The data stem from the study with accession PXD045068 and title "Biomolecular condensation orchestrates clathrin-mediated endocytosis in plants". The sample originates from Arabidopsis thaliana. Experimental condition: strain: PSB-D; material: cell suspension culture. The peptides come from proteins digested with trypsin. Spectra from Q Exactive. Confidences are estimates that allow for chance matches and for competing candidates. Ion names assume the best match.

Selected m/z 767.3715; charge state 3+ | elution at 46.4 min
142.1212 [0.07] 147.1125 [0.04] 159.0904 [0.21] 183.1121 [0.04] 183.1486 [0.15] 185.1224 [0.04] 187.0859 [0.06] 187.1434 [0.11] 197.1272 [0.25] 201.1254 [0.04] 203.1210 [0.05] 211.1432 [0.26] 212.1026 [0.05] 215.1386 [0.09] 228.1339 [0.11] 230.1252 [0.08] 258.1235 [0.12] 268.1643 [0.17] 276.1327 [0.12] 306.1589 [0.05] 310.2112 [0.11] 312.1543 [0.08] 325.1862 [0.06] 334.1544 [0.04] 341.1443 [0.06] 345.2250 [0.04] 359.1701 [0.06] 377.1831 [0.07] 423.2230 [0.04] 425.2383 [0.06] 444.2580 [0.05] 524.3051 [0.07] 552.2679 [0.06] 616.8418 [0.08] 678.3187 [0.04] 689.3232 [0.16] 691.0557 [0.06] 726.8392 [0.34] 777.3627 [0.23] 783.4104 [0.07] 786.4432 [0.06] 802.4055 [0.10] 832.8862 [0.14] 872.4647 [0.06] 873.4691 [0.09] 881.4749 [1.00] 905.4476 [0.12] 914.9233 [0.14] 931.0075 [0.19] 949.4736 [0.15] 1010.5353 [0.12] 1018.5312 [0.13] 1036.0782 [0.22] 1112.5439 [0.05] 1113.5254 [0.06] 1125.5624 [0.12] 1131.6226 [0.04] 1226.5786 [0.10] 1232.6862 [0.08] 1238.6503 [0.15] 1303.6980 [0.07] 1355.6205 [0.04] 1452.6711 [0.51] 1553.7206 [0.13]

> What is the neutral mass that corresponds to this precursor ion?
It comes to 2299.093 Da, via (m/z − 1.00728) × 3.

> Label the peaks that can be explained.
147.1125 = y1 +K, 423.2230 = y3 +FE, 552.2679 = y4 +E, 689.3232 = y5 +H, 802.4055 = y6 +I, 949.4736 = y7 +F, 1112.5439 = y8 +Y, 1226.5786 = y9 +N, 1355.6205 = y10 +E, 678.3187 = y10++, 1452.6711 = y11 +P, 726.8392 = y11++, 1553.7206 = y12 +T, 777.3627 = y12++, 914.9233 = y14++ +FQ, 215.1386 = b2 +LT, 832.8862 = y13-NH3++, 197.1272 = b2-H2O, 268.1643 = b3-H2O, 187.1434 = a2, 341.1443 = internal-PEN, 359.1701 = internal-TAW, 377.1831 = internal-FQT, 159.0904 = imm W

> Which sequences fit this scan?
LTAWFQTPENYFIHEFEK, secure, 99%
Probably co-isolated: INPLVPVDLVIDHSVQVDVAR (3+), giving 228.1339 = b2, 325.1862 = b3, 345.2250 = y3, 786.4432 = y7, 873.4691 = y8, 1010.5353 = y9, 1125.5624 = y10, 1238.6503 = y11